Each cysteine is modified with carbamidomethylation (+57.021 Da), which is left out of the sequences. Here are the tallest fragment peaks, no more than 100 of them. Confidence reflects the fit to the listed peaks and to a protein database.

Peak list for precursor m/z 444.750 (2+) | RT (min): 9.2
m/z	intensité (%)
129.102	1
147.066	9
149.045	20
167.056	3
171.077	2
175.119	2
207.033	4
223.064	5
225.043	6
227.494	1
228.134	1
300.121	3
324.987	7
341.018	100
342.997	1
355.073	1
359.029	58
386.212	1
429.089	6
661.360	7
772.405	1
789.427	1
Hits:
1. VQSLQSAR: 50%
2. VQQSLGTR: 40%
Precursor neutral mass: 887.485 Da
Labelled peaks (top candidate):
y1	175.119
y6	661.360
y7	789.427
b2	228.134
y7-NH3	772.405
y7-H2O++	386.212

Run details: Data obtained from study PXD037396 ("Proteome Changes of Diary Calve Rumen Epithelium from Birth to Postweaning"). Sample organism: Bos taurus. Sample conditions: strain: Holstein; material: rumen epithelium. Protein digestion was performed with trypsin. The instrument in this experiment was Q Exactive HF; ions were fragmented by HCD.